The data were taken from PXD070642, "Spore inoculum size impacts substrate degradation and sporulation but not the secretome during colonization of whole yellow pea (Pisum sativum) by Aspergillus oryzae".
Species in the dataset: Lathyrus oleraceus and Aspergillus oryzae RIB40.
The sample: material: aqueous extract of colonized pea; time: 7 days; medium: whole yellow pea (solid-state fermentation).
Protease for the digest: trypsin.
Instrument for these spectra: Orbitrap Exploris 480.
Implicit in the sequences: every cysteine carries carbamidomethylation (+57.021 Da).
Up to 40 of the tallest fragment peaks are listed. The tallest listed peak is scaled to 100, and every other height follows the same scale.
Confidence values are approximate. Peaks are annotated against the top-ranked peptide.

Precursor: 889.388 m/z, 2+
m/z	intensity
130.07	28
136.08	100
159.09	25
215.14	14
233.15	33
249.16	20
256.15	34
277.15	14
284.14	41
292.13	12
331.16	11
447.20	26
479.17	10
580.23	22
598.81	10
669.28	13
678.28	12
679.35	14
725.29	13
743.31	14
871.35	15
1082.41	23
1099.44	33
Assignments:
136.08	Imm-Y
159.09	Imm-W
215.14	y2-H2O
233.15	y2
249.16	int(YL-CO)
256.15	int(PW-CO)
277.15	int(YL)
284.14	int(PW)
292.13	int(YQ)
447.20	int(PWY)
580.23	b5
679.35	y5
871.35	b7
1082.41	b10-NH3
1099.44	b10
Ranking: {"YAEDTYQGGNPWYLT": "high"}
Mods: none; Formula: C82H108N18O27; Calculated monoisotopic mass: 1776.7631 Da; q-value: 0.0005; Organism: Aspergillus oryzae; Peptide ends: one end was not made by the enzyme; Residues whose order the peaks leave open: Y1-T5, Y6-Q7, G8-N10, P11-Y13, L14-T15